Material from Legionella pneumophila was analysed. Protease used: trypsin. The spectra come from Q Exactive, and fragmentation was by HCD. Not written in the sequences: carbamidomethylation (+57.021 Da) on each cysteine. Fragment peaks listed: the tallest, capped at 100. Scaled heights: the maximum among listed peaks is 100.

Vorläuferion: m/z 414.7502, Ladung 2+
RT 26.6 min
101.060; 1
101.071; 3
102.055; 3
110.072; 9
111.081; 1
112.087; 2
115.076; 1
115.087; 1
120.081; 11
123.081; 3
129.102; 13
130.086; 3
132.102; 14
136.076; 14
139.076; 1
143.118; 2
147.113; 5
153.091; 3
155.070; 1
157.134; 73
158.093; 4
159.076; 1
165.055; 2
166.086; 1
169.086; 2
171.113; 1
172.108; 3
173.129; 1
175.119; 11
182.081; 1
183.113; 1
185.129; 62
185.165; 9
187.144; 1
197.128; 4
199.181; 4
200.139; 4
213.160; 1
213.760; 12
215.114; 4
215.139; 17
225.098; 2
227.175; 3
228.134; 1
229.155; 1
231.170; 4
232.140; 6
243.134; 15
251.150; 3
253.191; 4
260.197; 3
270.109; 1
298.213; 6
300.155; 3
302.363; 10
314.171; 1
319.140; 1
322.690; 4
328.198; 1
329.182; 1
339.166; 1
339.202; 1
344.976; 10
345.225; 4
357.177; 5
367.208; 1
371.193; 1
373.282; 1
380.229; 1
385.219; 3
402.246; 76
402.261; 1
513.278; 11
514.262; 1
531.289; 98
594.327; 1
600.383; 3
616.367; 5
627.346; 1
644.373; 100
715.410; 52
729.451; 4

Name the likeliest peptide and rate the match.
- LAIEGLGR	99%

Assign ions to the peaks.
102.055  imm E
112.087  imm R-NH3
143.118  internal GL-CO
157.134  a2
158.093  y1-NH3
171.113  internal GL
175.119  y1
185.129  b2
215.114  y2-NH3
215.139  internal IE-CO
228.134  internal GLG
232.140  y2
243.134  internal IE
298.213  b3
300.155  internal IEG
314.171  internal AIE
322.690  y6²⁺
328.198  y3-NH3
345.225  y3
357.177  internal EGLG
371.193  internal AIEG
385.219  y4-NH3
402.246  y4
513.278  y5-H2O
514.262  y5-NH3
531.289  y5
627.346  y6-NH3
644.373  y6
715.410  y7

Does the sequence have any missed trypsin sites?
No.